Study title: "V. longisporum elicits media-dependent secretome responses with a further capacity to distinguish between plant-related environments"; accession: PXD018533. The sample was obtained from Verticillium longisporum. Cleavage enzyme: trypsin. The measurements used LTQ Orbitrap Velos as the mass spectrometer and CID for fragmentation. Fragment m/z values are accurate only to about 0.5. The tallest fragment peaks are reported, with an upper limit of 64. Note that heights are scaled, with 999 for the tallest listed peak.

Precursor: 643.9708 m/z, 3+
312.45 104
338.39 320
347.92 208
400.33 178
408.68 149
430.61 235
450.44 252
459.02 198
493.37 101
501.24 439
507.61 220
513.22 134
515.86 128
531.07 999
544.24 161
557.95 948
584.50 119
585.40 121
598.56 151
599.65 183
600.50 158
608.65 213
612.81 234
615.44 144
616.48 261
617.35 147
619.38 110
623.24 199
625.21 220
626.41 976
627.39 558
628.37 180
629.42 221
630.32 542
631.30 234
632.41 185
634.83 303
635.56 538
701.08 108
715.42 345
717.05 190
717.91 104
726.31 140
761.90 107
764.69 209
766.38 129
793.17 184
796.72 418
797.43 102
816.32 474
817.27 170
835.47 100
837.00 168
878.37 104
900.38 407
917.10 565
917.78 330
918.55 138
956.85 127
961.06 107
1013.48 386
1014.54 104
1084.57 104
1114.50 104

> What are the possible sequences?
TPEPEFQAITWEYYR - almost certain

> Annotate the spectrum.
557.95 [b10++], 630.32 [y4+], 816.32 [y5+], 501.24 [y3+], 796.72 [b13++], 900.38 [b8+], 1013.48 [b9+], 715.42 [b12++], 631.30 [y4+ isotope], 817.27 [y5+ isotope], 408.68 [y5++], 615.44 [y9++], 515.86 [y7++], 878.37 [b14++], 1114.50 [b10+], 1014.54 [b9+ isotope]

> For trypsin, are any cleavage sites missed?
Missed sites: 0.